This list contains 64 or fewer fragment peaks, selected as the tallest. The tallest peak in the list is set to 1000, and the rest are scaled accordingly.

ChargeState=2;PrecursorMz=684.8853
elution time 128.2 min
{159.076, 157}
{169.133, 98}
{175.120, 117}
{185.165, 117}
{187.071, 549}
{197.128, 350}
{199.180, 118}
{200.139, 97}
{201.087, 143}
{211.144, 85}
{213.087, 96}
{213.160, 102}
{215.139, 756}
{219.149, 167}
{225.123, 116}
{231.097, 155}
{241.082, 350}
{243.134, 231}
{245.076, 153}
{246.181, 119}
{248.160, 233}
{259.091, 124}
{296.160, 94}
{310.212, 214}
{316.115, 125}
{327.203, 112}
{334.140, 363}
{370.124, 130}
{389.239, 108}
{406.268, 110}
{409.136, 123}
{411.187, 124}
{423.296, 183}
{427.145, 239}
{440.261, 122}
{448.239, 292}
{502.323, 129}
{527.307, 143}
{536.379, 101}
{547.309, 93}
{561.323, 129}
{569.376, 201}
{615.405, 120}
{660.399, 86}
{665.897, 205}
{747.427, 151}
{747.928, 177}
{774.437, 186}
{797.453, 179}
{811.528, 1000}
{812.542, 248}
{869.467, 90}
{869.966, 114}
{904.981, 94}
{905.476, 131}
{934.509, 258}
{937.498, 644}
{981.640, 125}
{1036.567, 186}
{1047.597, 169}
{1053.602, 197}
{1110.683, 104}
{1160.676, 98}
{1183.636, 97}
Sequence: EEEGLPVIILEK
Estimated probability: 0.99
Alternative assignments: n/a
Modified residues: none | Molecular formula: C62H105N13O21 | Monoisotopic mass: 1367.7548 Da | Error: +0.9 ppm | Matched intensity: 27% | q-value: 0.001 | Taxon: Aquifex aeolicus | Measured neutral mass: 1367.756 Da | Specificity: one end was not made by the enzyme
Fragment matches: 811.528 is y7; 241.082 is b2-H2O; 427.145 is b4-H2O; 310.212 is int(LPV); 423.296 is int(LPVI); 231.097 is a2; 370.124 is b3-H2O; 502.323 is y4; 981.640 is y9; 316.115 is int(EEG); 259.091 is b2; 615.405 is y5; 406.268 is y7 2+; 389.239 is y3; 1110.683 is y10; 536.379 is int(PVIIL)

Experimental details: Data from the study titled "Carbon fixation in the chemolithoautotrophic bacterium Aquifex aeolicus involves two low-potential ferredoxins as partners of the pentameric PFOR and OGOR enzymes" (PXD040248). Species sampled: Aquifex aeolicus. The sample: strain: VF5; material: cells; medium: SME mineral medium with thiosulfate under H2/CO2; time: late exponential phase; extract: total protein extract (5% SDS), S-Trap digestion. Protein cleavage by trypsin. Instrument: Q Exactive, HCD.